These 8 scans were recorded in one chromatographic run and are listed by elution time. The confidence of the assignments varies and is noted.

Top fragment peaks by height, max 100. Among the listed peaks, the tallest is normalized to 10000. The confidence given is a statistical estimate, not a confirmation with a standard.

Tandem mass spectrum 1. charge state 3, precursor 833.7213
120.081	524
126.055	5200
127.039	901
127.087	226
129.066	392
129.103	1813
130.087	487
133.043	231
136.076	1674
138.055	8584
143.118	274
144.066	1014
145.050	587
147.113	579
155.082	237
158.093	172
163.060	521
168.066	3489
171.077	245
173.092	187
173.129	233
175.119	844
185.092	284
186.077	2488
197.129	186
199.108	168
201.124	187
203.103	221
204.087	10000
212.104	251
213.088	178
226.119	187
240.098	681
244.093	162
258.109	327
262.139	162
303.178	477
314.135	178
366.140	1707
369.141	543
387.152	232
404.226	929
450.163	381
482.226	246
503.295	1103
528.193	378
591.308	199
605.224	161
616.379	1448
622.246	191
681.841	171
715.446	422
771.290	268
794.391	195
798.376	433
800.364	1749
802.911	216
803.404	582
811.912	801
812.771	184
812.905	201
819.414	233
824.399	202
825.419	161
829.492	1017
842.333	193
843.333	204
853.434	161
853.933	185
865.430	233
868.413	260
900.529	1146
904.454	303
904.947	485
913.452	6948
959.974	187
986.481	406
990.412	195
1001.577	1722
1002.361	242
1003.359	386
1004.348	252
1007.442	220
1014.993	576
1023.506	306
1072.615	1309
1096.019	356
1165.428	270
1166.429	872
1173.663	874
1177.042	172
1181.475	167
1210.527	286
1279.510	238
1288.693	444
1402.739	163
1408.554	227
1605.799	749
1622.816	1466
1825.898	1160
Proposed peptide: YGN(+876.32)DTATANVIVTGAR
Match probability: 90%
Modifications: an N-glycan of composition HexNAc2Hex2Fuc1 on N3
Monoisotopic mass: 2498.1283 Da
Mass error: +5.5 ppm
Intensity explained: 68%
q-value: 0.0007
Species: Bombyx mori
Order not fixed by the main ion series: Y1-G2, G14-A15
Fragment matches:
| m/z | ion |
|---|---|
| 204.087 | oxonium HexNAc |
| 138.055 | oxonium HexNAc fragment |
| 913.452 | Y1++ |
| 168.066 | oxonium HexNAc-2H2O |
| 186.077 | oxonium HexNAc-H2O |
| 1001.577 | y(10) |
| 366.140 | oxonium HexHexNAc |
| 136.076 | imm(Y) |
| 1622.816 | Y0 |
| 616.379 | y(6) |
| 1072.615 | y(11) |
| 1825.898 | Y1 |
| 900.529 | y(9) |
| 503.295 | y(5) |
| 829.492 | y(8) |
| 144.066 | oxonium HexNAc fragment |
| 404.226 | y(4) |
| 1173.663 | y(12) |
| 175.119 | y(1) |
| 811.912 | Y0++ |
| 1014.993 | Y2++ |
| 303.178 | y(3) |
| 1288.693 | y(13) |
| 715.446 | y(7) |
| 986.481 | Y1+Fuc++ |
| 129.066 | internal GA |
| 450.163 | b(4) |
| 528.193 | oxonium Hex2HexNAc |
| 1096.019 | Y3++ |
| 155.082 | internal TA-H2O |
| 173.129 | internal VT-CO |
| 1007.442 | b(10) |
| 990.412 | b(10)-NH3 |
| 622.246 | b(6) |
| 173.092 | internal TA |
| 201.124 | internal VT |
| 1177.042 | Y4++ |
| 158.093 | y(1)-NH3 |
| 1402.739 | y(14) |
| 605.224 | b(6)-NH3 |

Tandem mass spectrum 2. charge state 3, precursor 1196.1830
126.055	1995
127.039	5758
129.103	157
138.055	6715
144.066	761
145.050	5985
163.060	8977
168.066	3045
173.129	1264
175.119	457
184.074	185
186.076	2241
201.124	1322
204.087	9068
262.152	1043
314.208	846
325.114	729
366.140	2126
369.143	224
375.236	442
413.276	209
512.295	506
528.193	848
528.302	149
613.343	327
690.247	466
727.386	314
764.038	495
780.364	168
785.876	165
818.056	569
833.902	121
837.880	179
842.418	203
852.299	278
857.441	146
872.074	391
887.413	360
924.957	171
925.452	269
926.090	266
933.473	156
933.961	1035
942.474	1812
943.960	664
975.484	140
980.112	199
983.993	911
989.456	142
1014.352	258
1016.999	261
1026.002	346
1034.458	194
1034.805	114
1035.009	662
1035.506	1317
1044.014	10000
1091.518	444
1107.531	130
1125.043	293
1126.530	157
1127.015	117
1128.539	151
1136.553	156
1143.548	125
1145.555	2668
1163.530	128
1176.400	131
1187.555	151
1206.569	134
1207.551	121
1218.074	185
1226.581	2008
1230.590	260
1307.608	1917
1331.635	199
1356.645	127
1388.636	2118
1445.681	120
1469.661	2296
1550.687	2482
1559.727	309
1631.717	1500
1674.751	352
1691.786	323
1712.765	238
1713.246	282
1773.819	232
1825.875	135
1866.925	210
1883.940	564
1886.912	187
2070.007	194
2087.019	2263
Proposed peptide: TVIVDNNTWNNTHISR with an N-glycan of composition HexNAc2Hex8 (+1702.581 Da); the site is not settled
Match probability: 90%
Fragment matches:
| m/z | ion |
|---|---|
| 1044.014 | Y1++ |
| 204.087 | oxonium HexNAc |
| 138.055 | oxonium HexNAc fragment |
| 168.066 | oxonium HexNAc-2H2O |
| 1145.555 | Y2++ |
| 2087.019 | Y1 |
| 186.076 | oxonium HexNAc-H2O |
| 366.140 | oxonium HexHexNAc |
| 1388.636 | Y5++ |
| 1226.581 | Y3++ |
| 1307.608 | Y4++ |
| 942.474 | Y0++ |
| 201.124 | b(2) |
| 173.129 | a(2) |
| 262.152 | y(2) |
| 528.193 | oxonium Hex2HexNAc |
| 314.208 | b(3) |
| 144.066 | oxonium HexNAc fragment |
| 818.056 | Y3+++ |
| 1883.940 | Y0 |
| 512.295 | y(4) |
| 764.038 | Y2+++ |
| 175.119 | y(1) |
| 375.236 | y(3) |
| 872.074 | Y4+++ |
| 613.343 | y(5) |
| 727.386 | y(6) |
| 926.090 | Y5+++ |
| 413.276 | b(4) |
| 842.418 | y(14)++ |
| 785.876 | y(13)++ |
| 528.302 | b(5) |
| 857.441 | b(8) |
| 1356.645 | y(11) |
| 833.902 | y(14)-NH3++ |

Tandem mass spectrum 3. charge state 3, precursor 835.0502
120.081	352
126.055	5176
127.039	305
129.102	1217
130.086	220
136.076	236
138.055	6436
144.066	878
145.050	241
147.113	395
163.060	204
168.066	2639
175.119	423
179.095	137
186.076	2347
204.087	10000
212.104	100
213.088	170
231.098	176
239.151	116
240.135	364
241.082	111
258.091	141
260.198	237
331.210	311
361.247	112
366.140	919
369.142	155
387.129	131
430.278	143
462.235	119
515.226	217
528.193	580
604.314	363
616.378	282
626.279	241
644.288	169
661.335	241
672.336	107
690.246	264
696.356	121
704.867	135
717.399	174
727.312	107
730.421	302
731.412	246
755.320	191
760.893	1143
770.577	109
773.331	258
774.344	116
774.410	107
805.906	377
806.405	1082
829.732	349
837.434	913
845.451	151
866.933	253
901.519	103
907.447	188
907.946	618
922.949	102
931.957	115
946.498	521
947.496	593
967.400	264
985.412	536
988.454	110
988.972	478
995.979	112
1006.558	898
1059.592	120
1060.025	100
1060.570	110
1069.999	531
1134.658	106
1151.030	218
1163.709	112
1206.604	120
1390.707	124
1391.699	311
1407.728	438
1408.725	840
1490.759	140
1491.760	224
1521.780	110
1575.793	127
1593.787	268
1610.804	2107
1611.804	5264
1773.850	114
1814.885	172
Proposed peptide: FSN(+1095.40)ITDNSVVGVR
Match probability: 90%
Modifications: an N-glycan of composition HexNAc3Hex3 on N3
Monoisotopic mass: 2502.1120 Da
Mass error: +6.7 ppm
Intensity explained: 51%
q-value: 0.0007
Order not fixed by the main ion series: F1-I4, S8-V9, G11-V12
Fragment matches:
| m/z | ion |
|---|---|
| 204.087 | oxonium HexNAc |
| 138.055 | oxonium HexNAc fragment |
| 168.066 | oxonium HexNAc-2H2O |
| 186.076 | oxonium HexNAc-H2O |
| 1610.804 | Y1 |
| 366.140 | oxonium HexHexNAc |
| 144.066 | oxonium HexNAc fragment |
| 947.496 | y(9) iso1 |
| 528.193 | oxonium Hex2HexNAc |
| 946.498 | y(9) |
| 1407.728 | Y0 |
| 175.119 | y(1) |
| 805.906 | Y1++ |
| 120.081 | imm(F) |
| 331.210 | y(3) |
| 730.421 | y(7) |
| 616.378 | y(6) |
| 907.447 | Y2++ |
| 845.451 | y(8) |
| 430.278 | y(4) |
| 462.235 | b(4) |
| 774.344 | b(7)-H2O |

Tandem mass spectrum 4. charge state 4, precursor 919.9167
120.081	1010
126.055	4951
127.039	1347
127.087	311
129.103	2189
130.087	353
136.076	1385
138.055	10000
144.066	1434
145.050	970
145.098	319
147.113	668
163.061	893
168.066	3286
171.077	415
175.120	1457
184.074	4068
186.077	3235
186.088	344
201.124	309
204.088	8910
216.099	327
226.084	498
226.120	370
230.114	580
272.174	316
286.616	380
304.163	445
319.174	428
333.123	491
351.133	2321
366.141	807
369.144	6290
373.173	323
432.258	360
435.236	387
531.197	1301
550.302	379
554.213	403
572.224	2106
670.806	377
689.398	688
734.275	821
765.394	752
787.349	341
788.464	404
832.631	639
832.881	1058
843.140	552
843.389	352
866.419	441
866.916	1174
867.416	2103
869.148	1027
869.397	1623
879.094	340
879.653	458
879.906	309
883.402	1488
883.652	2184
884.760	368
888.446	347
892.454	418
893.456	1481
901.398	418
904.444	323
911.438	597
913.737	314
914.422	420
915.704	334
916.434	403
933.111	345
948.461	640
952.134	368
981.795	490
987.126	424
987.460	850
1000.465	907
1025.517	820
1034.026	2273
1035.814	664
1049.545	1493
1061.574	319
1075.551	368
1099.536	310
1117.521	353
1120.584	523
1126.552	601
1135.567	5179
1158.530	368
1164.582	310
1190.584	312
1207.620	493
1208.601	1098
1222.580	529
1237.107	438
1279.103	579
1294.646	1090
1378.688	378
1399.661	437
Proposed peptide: no peptide assigned

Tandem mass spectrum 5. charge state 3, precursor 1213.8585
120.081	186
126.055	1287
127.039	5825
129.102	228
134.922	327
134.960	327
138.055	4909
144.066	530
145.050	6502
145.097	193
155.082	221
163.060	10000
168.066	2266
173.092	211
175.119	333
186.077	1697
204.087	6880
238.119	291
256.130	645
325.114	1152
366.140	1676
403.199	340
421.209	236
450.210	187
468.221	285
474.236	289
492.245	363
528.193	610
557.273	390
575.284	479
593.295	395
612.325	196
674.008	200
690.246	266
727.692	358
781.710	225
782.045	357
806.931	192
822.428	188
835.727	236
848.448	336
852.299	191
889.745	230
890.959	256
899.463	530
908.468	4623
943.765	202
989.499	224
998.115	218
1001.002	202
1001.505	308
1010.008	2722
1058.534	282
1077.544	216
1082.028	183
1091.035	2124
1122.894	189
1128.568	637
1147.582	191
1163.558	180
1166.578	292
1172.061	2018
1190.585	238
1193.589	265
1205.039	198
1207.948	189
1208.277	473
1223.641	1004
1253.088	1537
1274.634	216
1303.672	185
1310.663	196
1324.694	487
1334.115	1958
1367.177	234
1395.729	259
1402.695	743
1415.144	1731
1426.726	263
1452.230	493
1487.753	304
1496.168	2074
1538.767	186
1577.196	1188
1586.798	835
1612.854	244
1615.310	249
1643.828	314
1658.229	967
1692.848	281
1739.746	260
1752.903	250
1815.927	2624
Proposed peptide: ATTFATPDAIVHVNR, glycosylated (about 2027 Da of glycan, composition uncertain)
Match probability: 90%
Fragment matches:
| m/z | ion |
|---|---|
| 204.087 | oxonium HexNAc |
| 138.055 | oxonium HexNAc fragment |
| 908.468 | Y1++ |
| 1010.008 | Y2++ |
| 1815.927 | Y1 |
| 168.066 | oxonium HexNAc-2H2O |
| 1091.035 | Y3++ |
| 1172.061 | Y4++ |
| 186.077 | oxonium HexNAc-H2O |
| 366.140 | oxonium HexHexNAc |
| 1253.088 | Y5++ |
| 256.130 | b(3)-H2O |
| 528.193 | oxonium Hex2HexNAc |
| 144.066 | oxonium HexNAc fragment |
| 1324.694 | b(13) |
| 575.284 | b(6)-H2O |
| 593.295 | b(6) |
| 492.245 | b(5) |
| 727.692 | Y3+++ |
| 782.045 | Y4+++ iso1 |
| 403.199 | b(4)-H2O |
| 175.119 | y(1) |
| 474.236 | b(5)-H2O |
| 1612.854 | Y0 |
| 421.209 | b(4) |
| 835.727 | Y5+++ |
| 781.710 | Y4+++ |
| 989.499 | b(10) |
| 155.082 | b(2)-H2O |
| 173.092 | b(2) |
| 145.097 | a(2) |
| 806.931 | Y0++ |
| 120.081 | imm(F) |

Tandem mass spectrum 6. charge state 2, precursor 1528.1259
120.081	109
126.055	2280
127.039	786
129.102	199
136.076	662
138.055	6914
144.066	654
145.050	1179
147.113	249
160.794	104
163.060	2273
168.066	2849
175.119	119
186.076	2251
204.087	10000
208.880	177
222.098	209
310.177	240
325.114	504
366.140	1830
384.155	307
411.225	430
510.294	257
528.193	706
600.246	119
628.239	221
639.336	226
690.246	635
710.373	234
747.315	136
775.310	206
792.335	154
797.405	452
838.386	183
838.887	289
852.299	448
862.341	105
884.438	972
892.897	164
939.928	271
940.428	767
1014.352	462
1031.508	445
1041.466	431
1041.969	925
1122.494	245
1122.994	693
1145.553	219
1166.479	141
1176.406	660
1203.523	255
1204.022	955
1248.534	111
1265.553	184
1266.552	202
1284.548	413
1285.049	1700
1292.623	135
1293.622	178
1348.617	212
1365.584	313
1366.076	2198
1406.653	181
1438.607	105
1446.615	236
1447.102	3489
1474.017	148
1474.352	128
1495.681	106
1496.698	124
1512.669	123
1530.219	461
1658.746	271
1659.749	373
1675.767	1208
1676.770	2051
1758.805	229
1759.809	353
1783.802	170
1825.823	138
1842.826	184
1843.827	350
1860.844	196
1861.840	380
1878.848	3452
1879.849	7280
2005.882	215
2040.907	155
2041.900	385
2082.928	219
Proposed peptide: YGYFN(+1378.48)FSSAEVTYK picked at isotope +1
Match probability: 90%
Modifications: an N-glycan of composition HexNAc2Hex6 on N5
Monoisotopic mass: 3053.2323 Da
Intensity explained: 71%
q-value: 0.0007
Species: Bombyx mori
Order not fixed by the main ion series: Y1-Y3
Fragment matches:
| m/z | ion |
|---|---|
| 204.087 | oxonium HexNAc |
| 1879.849 | Y1 iso1 |
| 138.055 | oxonium HexNAc fragment |
| 1878.848 | Y1 |
| 168.066 | oxonium HexNAc-2H2O |
| 186.076 | oxonium HexNAc-H2O |
| 1676.770 | Y0 iso1 |
| 366.140 | oxonium HexHexNAc |
| 1285.049 | Y5++ iso1 |
| 1675.767 | Y0 |
| 884.438 | y(8) |
| 1204.022 | Y4++ iso1 |
| 1041.969 | Y2++ iso1 |
| 940.428 | Y1++ iso1 |
| 528.193 | oxonium Hex2HexNAc |
| 1122.994 | Y3++ iso1 |
| 136.076 | imm(Y) |
| 144.066 | oxonium HexNAc fragment |
| 797.405 | y(7) |
| 1031.508 | y(9) |
| 1041.466 | Y2++ |
| 411.225 | y(3) |
| 1284.548 | Y5++ |
| 384.155 | b(3) |
| 838.887 | Y0++ iso1 |
| 939.928 | Y1++ |
| 510.294 | y(4) |
| 1203.523 | Y4++ |
| 147.113 | y(1) |
| 1122.494 | Y3++ |
| 310.177 | y(2) |
| 710.373 | y(6) |
| 639.336 | y(5) |
| 628.239 | b(5)-NH3 |
| 1145.553 | y(10) |
| 775.310 | b(6)-NH3 |
| 1266.552 | b(11) iso1 |
| 129.102 | y(1)-H2O |
| 1265.553 | b(11) |
| 838.386 | Y0++ |
| 1293.622 | y(11) iso1 |
| 792.335 | b(6) |
| 1166.479 | b(10) |
| 1292.623 | y(11) |
| 1248.534 | b(11)-NH3 |
| 120.081 | imm(F) |
| 1495.681 | y(13)-NH3 |
| 862.341 | b(7)-NH3 |

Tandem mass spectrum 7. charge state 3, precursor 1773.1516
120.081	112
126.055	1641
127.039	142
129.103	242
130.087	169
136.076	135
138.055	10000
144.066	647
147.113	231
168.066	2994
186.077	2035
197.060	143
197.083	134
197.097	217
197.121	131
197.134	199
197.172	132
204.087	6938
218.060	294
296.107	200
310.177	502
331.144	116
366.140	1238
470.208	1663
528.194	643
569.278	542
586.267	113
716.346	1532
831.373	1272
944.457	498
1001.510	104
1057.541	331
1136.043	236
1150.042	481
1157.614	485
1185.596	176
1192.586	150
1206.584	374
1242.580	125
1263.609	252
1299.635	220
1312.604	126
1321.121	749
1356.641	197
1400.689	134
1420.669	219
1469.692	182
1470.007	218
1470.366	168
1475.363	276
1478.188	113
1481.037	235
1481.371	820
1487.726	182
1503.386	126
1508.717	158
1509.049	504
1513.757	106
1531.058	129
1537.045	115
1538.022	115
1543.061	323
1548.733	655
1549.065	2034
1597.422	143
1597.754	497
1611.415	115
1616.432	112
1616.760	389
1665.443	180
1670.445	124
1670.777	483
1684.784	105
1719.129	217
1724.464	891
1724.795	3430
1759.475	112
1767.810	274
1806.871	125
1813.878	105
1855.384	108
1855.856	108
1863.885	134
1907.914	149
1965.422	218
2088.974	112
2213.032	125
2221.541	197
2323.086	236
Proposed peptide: GC(+57.02)ISSVLQGVRPC(+57.02)VGNEYANHINDAQNSTNQLIDFVC(+57.02)YK, glycosylated (about 876 Da of glycan, composition uncertain)
Match probability: 90%
Fragment matches:
| m/z | ion |
|---|---|
| 138.055 | oxonium HexNAc fragment |
| 204.087 | oxonium HexNAc |
| 1724.795 | Y4+++ iso1 |
| 168.066 | oxonium HexNAc-2H2O |
| 186.077 | oxonium HexNAc-H2O |
| 1549.065 | Y1+++ iso1 |
| 470.208 | y(3) |
| 716.346 | y(5) |
| 831.373 | y(6) |
| 366.140 | oxonium HexHexNAc |
| 1724.464 | Y4+++ |
| 1481.371 | Y0+++ iso1 |
| 1321.121 | b(24)++ |
| 1548.733 | Y1+++ |
| 144.066 | oxonium HexNAc fragment |
| 528.194 | oxonium Hex2HexNAc |
| 569.278 | y(4) |
| 310.177 | y(2) |
| 944.457 | y(7) |
| 1597.754 | Y1+Fuc+++ iso1 |
| 1157.614 | b(11) |
| 1670.777 | Y3+++ iso1 |
| 1150.042 | b(21)++ |
| 1616.760 | Y2+++ iso1 |
| 1206.584 | b(22)++ |
| 1057.541 | y(8) |
| 218.060 | b(2) |
| 1263.609 | b(23)++ |
| 129.103 | y(1)-H2O |
| 1481.037 | Y0+++ |
| 147.113 | y(1) |
| 1299.635 | y(10) |
| 1420.669 | b(26)++ |
| 1356.641 | b(25)++ |
| 1487.726 | y(12) |
| 1185.596 | y(9) |
| 130.087 | y(1)-NH3 |
| 1597.422 | Y1+Fuc+++ |
| 136.076 | imm(Y) |
| 1400.689 | y(11) |
| 1312.604 | b(24)-NH3++ |
| 1670.445 | Y3+++ |
| 331.144 | b(3) |
| 586.267 | b(6)-H2O |
| 120.081 | imm(F) |
| 1616.432 | Y2+++ |
| 1513.757 | b(14) |
| 1813.878 | b(17) |
| 1001.510 | b(10) |

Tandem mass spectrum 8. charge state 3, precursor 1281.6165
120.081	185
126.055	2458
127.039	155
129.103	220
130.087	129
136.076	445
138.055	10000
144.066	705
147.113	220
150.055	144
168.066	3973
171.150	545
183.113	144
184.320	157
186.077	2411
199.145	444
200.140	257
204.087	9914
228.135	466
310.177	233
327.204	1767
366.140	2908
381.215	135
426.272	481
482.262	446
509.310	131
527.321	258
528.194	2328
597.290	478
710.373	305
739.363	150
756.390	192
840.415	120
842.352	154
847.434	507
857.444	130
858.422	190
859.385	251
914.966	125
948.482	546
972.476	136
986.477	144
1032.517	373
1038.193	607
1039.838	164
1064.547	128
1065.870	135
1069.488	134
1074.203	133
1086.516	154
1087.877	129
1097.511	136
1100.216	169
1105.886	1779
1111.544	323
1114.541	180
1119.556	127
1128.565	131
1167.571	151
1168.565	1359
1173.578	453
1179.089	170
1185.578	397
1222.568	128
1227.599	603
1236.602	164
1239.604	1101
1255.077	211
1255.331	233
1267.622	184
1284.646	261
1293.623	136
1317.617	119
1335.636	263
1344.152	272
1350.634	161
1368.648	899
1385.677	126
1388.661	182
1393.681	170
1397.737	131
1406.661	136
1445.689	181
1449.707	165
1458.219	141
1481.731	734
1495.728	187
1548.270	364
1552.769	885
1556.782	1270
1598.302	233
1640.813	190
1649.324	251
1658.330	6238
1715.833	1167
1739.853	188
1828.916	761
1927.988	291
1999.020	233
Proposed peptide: VVQVTN(+730.26)DTEQAVIYALEAGYTHIDTAYK
Match probability: 90%
Modifications: an N-glycan of composition HexNAc2Hex2 on N6
Monoisotopic mass: 3841.8045 Da
Mass error: +6.0 ppm
Intensity explained: 88%
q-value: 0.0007
Order not fixed by the main ion series: none
Fragment matches:
| m/z | ion |
|---|---|
| 138.055 | oxonium HexNAc fragment |
| 204.087 | oxonium HexNAc |
| 1658.330 | Y1++ |
| 168.066 | oxonium HexNAc-2H2O |
| 366.140 | oxonium HexHexNAc |
| 186.077 | oxonium HexNAc-H2O |
| 528.194 | oxonium Hex2HexNAc |
| 1105.886 | Y1+++ |
| 327.204 | b(3) |
| 1168.565 | y(10) |
| 1556.782 | Y0++ |
| 1715.833 | y(15) |
| 1239.604 | y(11) |
| 1368.648 | y(12) |
| 1552.769 | y(14) |
| 1828.916 | y(16) |
| 1481.731 | y(13) |
| 144.066 | oxonium HexNAc fragment |
| 1038.193 | Y0+++ |
| 1227.599 | y(22)-H2O++ |
| 948.482 | y(8) |
| 171.150 | a(2) |
| 847.434 | y(7) |
| 426.272 | b(4) |
| 597.290 | y(5) |
| 228.135 | internal VQ |
| 1173.578 | Y2+++ |
| 482.262 | y(4) |
| 136.076 | imm(Y) |
| 199.145 | b(2) |
| 1185.578 | b(11) |
| 1111.544 | y(9) |
| 710.373 | y(6) |
| 1927.988 | y(17) |
| 1344.152 | y(24)++ |
| 1335.636 | y(24)-NH3++ |
| 1284.646 | b(12) |
| 527.321 | b(5) |
| 200.140 | internal VQ-CO |
| 310.177 | y(2) |
| 1999.020 | y(18) |
| 147.113 | y(1) |
| 129.103 | y(1)-H2O |
| 756.390 | b(7) |
| 858.422 | y(15)++ |
| 1267.622 | b(12)-NH3 |
| 1114.541 | b(10) |
| 1393.681 | y(25)++ |
| 1179.089 | y(21)++ |
| 1236.602 | y(22)++ |
| 1350.634 | y(12)-H2O |
| 1167.571 | b(11)-H2O |
| 739.363 | b(7)-NH3 |
| 986.477 | b(9) |
| 1293.623 | y(23)++ |
| 1097.511 | b(10)-NH3 |
| 381.215 | y(3) |
| 1397.737 | b(13) |
| 509.310 | b(5)-H2O |
| 1128.565 | y(20)++ |
| 857.444 | b(8) |
| 130.087 | y(1)-NH3 |
| 1222.568 | y(11)-NH3 |
| 1119.556 | y(20)-H2O++ |
| 914.966 | y(16)++ |
| 840.415 | b(8)-NH3 |

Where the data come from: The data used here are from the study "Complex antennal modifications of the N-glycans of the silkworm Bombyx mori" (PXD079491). Organism: Bombyx mori. Conditions of this sample: extract: HILIC glycopeptide enrichment, trypsin in-solution digest. The peptides result from digestion with trypsin. The measurements used Q Exactive HF as the mass spectrometer and HCD for fragmentation.